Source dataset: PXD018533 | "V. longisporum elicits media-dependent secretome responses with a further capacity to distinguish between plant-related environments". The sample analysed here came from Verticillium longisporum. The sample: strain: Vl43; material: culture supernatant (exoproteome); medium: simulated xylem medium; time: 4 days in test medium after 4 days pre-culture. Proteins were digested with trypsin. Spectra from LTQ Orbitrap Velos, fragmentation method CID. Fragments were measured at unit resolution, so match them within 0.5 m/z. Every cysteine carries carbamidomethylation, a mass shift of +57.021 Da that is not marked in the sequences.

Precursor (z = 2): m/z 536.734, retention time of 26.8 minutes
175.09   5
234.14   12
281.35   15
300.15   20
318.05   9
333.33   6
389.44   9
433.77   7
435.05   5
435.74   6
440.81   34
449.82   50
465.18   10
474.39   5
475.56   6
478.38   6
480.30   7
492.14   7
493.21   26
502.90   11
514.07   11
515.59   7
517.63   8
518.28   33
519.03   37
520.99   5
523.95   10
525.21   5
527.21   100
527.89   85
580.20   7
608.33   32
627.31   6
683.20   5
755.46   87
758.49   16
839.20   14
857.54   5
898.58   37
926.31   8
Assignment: SSE(+14.02)FDCVSK
Est. probability: 90%
Modified residues: methylation on E3
Matched intensity: 53%
Bond coverage: 7 of 8
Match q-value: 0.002
Neutral mass: 1071.453 Da
Stretches of unproven order: none
Fragment annotation:
175.09  b2
234.14  y2
300.15  b3-H2O
318.05  b3
333.33  y3
449.82  y7 2+
465.18  b4
493.21  y4
527.89  precursor-H2O 2+
580.20  b5
608.33  y5
755.46  y6
839.20  b7
898.58  y7
926.31  b8